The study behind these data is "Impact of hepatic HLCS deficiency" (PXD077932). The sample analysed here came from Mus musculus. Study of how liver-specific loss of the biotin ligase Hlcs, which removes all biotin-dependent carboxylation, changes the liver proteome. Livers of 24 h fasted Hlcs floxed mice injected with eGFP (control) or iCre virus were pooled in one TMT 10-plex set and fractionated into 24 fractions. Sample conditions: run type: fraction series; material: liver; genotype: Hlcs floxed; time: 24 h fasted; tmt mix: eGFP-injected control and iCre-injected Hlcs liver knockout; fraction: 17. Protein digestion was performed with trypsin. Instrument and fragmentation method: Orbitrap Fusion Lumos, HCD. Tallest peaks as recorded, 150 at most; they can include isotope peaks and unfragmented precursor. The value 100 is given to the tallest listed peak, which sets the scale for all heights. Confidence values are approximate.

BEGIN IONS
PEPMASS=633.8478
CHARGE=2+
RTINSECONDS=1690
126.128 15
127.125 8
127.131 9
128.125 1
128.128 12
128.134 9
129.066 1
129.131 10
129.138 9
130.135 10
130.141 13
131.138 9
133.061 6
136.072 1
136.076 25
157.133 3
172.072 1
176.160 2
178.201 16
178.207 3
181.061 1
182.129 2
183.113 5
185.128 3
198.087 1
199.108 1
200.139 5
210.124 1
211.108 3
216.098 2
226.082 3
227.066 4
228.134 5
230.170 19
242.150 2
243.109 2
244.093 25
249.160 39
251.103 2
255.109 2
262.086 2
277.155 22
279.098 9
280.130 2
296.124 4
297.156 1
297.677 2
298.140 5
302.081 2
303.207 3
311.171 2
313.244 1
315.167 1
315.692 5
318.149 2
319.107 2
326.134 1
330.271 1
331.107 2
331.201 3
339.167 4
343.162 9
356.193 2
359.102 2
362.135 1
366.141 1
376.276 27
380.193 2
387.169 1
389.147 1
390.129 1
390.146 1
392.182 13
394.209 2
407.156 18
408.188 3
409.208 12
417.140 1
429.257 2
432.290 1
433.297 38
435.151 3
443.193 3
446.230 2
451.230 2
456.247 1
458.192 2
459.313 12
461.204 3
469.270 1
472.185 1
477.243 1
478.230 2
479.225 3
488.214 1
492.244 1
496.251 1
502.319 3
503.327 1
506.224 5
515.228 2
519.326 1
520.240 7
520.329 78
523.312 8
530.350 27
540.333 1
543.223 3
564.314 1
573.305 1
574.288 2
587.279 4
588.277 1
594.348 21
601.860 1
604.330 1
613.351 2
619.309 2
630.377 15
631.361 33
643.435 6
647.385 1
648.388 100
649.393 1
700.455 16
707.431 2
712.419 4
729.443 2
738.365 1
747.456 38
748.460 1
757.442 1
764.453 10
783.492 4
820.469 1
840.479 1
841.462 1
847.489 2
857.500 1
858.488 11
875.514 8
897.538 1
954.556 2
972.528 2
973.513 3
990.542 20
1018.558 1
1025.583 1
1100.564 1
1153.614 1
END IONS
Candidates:
1. IYDQVQSGK[TMT6plex], probability 99%
PTMs: a TMT 6/10/11-plex tag on K9
Matched intensity: 70%
Bond coverage: 8 of 8
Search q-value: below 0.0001
Observed mass: 1265.681 Da
Peak identities: reporter ion 126.128, reporter ion 127.125, reporter ion 127.131, reporter ion 128.125, reporter ion 128.128, reporter ion 128.134, reporter ion 129.131, reporter ion 129.138, reporter ion 130.135, reporter ion 130.141, reporter ion 131.138, imm Y 136.076, int QS-H2O 198.087, int QV-CO 200.139, int QS 216.098, int QV 228.134, whole tag 230.170, int DQ 244.093, a2+ 249.160, int YD-CO 251.103, b2+ 277.155, int YD 279.098, int VQS-H2O 297.156, int VQS 315.167, y4-H2O++ 315.692, int DQV 343.162, int QVQ 356.193, y1+ 376.276, b3+ 392.182, int YDQ 407.156, y6-H2O++ 429.257, y2+ 433.297, a4+ 492.244, y3-H2O+ 502.319, y3-H2O+ M+1 503.327, int YDQV 506.224, b4+ 520.240, y3+ 520.329, b5+ 619.309, y4-H2O+ 630.377, y4-NH3+ 631.361, y4+ 648.388, y4+ M+1 649.393, y5-H2O+ 729.443, y5+ 747.456, y5+ M+1 748.460, y6-H2O+ 857.500, y6-NH3+ 858.488, y6+ 875.514, y7-H2O+ 972.528, y7-NH3+ 973.513, y7+ 990.542, y8+ 1153.614